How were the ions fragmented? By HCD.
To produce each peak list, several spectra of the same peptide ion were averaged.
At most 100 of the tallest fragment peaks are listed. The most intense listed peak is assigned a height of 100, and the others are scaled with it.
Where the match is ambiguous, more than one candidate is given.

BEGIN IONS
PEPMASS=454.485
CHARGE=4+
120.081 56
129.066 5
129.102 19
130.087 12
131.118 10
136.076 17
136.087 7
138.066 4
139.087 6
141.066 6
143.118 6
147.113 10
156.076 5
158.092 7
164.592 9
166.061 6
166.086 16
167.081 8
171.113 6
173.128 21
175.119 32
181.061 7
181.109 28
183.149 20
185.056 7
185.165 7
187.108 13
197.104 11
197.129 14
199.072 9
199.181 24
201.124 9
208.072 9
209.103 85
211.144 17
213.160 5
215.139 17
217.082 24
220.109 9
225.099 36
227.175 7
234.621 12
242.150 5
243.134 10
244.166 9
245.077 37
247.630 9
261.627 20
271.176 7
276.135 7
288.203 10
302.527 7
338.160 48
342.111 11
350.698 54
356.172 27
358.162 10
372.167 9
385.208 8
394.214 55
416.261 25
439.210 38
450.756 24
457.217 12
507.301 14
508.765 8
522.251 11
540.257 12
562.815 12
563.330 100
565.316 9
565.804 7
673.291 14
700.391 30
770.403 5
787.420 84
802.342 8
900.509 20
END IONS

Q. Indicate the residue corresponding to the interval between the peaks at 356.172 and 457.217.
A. The observed gap, 101.045, agrees with the residue mass of threonine (T), 101.048.

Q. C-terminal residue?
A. R = arginine.

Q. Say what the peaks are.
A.
120.081  F immonium
158.092  y1-NH3
173.128  int(IS-CO)
175.119  y1
181.109  a2
197.104  int(SH-CO)
199.072  int(TD-H2O)
199.181  int(LI-CO)
201.124  int(IS)
209.103  b2
215.139  int(EL-CO)
217.082  int(TD)
220.109  b4-H2O^2
225.099  int(SH)
227.175  int(LI)
242.150  int(QL)
243.134  int(EL)
245.077  int(DE)
271.176  y2-NH3
276.135  int(FQ)
288.203  y2
338.160  b3-H2O
350.698  y5^2
356.172  b3
358.162  int(DEL)
372.167  int(SHF)
385.208  y6-H2O^2
394.214  y6^2
416.261  y3
439.210  b4-H2O
450.756  y7^2
457.217  b4
507.301  y8^2
540.257  b5-H2O
562.815  y9-H2O^2
563.330  y4
673.291  b6
700.391  y5
787.420  y6
802.342  b7
900.509  y7

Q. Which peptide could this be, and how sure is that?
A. HAFTTDELISHFQLR
Estimated confidence: 99%
Next best: none close

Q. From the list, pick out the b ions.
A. b2, b3, b4, b6 and b7.

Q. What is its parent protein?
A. Outer membrane protein assembly factor BamA (bamA, P0A940), residues 186 to 200.

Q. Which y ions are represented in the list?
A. y1, y2, y3, y4, y5, y6, y7 and y8.

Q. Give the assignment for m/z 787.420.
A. Peak m/z 787.420 -> y6: the last 6 residues (SHFQLR), charge 1+.